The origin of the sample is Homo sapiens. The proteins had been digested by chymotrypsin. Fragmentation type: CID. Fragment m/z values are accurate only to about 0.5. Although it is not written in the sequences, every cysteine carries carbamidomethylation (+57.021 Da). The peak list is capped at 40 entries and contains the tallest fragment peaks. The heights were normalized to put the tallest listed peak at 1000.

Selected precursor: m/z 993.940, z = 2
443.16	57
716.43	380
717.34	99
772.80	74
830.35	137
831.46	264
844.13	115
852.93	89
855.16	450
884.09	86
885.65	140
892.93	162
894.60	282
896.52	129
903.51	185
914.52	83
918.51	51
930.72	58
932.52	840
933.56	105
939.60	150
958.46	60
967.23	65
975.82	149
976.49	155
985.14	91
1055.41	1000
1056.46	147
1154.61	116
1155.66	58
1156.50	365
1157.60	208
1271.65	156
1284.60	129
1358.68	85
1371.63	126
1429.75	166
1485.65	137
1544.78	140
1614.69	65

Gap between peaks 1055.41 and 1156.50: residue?
Subtraction gives 101.09, which matches the residue mass of threonine (T) (101.05).

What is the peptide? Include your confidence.
TTGIENSKTPQNSADCTY (0.99)

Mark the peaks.
y3 = 443.16; y6 = 716.43; y6 iso1 = 717.34; b15^2 = 772.80; y7 = 830.35; b8 = 831.46; b16^2 = 852.93; y16-H2O^2 = 884.09; y16^2 = 892.93; b17^2 = 903.51; b9-H2O = 914.52; b9 = 932.52; b9 iso1 = 933.56; y8 = 958.46; parent-H2O^2 = 985.14; y9 = 1055.41; y9 iso1 = 1056.46; y10 = 1156.50; b12 = 1271.65; y11 = 1284.60; b13 = 1358.68; y12 = 1371.63; b14 = 1429.75; y13 = 1485.65; b15 = 1544.78; y14 = 1614.69

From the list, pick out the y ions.
y3, y6, y7, y8, y9, y10, y11, y12, y13, y14 and y16.

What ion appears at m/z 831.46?
Identity of m/z 831.46: b8 - the first 8 residues (TTGIENSK), charge 1+.

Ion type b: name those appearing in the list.
b8, b9, b12, b13, b14, b15, b16 and b17.

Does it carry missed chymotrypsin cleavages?
No missed sites.